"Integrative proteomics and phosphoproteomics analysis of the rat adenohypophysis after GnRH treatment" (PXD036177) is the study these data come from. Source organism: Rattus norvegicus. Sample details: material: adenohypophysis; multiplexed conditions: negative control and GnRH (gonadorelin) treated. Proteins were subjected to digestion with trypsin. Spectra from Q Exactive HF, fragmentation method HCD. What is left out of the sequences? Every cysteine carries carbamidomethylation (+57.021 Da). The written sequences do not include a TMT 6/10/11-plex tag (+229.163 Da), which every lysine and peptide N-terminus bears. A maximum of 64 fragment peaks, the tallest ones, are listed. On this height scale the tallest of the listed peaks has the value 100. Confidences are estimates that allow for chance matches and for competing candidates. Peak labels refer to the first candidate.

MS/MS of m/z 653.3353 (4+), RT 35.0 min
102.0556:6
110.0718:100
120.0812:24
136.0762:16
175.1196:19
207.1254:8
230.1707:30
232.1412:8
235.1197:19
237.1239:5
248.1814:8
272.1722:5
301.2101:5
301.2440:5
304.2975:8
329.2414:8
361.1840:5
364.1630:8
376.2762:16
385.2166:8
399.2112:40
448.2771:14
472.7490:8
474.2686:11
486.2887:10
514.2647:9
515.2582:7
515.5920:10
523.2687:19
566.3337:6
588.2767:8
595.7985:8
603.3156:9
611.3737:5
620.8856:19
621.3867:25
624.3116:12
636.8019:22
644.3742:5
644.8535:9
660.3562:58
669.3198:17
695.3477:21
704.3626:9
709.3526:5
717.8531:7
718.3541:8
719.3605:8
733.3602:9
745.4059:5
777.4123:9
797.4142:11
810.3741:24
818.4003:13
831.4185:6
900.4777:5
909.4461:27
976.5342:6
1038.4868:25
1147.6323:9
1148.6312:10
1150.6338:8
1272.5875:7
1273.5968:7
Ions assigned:
  175.1196 y1 +R
  232.1412 y2 +G
  361.1840 y3 +E
  474.2686 y4 +L
  603.3156 y5 +E
  704.3626 y6 +T
  818.4003 y7 +N
  486.2887 b2 +QQ
  777.4123 b5 +FSG
  733.3602 b11++
  831.4185 b13-H2O++
  102.0556 Imm-E
  110.0718 Imm-H
  120.0812 Imm-F
  230.1707 tag ion
Leading candidate: QQFSGIDEHGHLTINTELEGR, very high, 99%
Mods: only the fixed ones
Chemical formula: C109[13C]4H177N32[15N]O38
Calculated mass: 2609.3037 Da
Share of listed intensity explained: 30%
Bonds covered: 10 of 20
Neutral mass: 2609.312 Da
Residues the ladder does not order: Q1-Q2, F3-G5, I6-H11, L12-I14